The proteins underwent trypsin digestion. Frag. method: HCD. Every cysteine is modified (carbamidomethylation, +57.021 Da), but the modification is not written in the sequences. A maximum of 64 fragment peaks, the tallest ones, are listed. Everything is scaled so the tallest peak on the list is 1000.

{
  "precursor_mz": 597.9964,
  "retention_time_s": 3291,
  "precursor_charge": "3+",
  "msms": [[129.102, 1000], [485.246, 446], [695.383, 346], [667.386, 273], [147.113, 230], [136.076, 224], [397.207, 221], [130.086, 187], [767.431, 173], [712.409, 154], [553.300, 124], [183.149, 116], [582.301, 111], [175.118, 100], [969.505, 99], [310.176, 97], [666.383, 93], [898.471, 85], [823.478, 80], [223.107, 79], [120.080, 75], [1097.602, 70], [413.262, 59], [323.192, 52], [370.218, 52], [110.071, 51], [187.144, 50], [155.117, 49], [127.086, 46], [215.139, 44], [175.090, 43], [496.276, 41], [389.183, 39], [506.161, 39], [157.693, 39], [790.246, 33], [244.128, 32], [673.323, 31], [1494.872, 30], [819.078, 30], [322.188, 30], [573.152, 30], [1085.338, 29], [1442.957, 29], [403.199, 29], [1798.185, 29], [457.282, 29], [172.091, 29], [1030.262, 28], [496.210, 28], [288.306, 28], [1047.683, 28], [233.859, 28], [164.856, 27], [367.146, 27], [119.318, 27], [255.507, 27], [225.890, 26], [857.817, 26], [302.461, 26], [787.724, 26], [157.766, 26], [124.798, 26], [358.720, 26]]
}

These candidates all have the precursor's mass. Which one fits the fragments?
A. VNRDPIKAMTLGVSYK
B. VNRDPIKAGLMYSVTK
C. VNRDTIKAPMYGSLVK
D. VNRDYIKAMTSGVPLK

Candidate A, VNRDPIKAMTLGVSYK.

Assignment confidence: 99%
Matched peaks: 129.102 [y1-H2O], 130.086 [y1-NH3], 136.076 [Y immonium], 147.113 [y1], 187.144 [int. TL-CO], 215.139 [int. TL], 244.128 [int. GVS], 310.176 [y2], 370.218 [b3], 397.207 [y3], 403.199 [int. MTLG], 485.246 [b4], 496.276 [y4], 553.300 [y5], 582.301 [b5], 666.383 [y6], 667.386 [a6], 695.383 [b6], 767.431 [y7], 823.478 [b7], 898.471 [y8], 969.505 [y9], 1097.602 [y10]